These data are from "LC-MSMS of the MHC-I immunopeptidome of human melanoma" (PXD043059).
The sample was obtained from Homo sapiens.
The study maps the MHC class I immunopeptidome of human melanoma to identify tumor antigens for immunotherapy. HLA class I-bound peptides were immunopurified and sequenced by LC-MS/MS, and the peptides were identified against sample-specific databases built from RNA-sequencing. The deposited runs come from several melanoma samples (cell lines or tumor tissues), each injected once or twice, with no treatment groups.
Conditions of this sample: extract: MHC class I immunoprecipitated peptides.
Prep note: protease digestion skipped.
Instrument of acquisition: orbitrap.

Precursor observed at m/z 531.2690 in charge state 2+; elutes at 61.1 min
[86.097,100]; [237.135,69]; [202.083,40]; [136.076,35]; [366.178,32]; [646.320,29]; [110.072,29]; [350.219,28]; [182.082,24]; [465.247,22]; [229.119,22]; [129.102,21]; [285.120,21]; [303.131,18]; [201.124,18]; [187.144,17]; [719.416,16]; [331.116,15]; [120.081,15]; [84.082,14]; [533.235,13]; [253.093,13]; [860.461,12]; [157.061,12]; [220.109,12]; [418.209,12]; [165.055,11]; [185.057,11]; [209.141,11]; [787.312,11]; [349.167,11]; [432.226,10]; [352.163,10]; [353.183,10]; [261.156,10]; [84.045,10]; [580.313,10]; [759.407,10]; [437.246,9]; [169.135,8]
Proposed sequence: SNTIIDHVY
Conf.: 99%
Modifications: none | Molecular formula: C47H72N12O16 | Monoisotopic mass: 1060.5189 Da | Error: +4.3 ppm | Intensity explained: 69% | Bonds covered: 6 of 8 | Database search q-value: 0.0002
Fragment assignments: {"182.082": "y1", "418.209": "y3", "533.235": "y4", "646.320": "y5", "759.407": "y6", "860.461": "y7", "202.083": "b2", "303.131": "b3", "185.057": "b2-NH3", "285.120": "b3-H2O", "201.124": "internal ID-CO", "209.141": "internal HV-CO", "229.119": "internal ID", "237.135": "internal HV", "253.093": "internal DH", "352.163": "internal DHV", "366.178": "internal IDH", "465.247": "internal IDHV", "86.097": "imm(L/I)", "110.072": "imm(H)", "136.076": "imm(Y)"}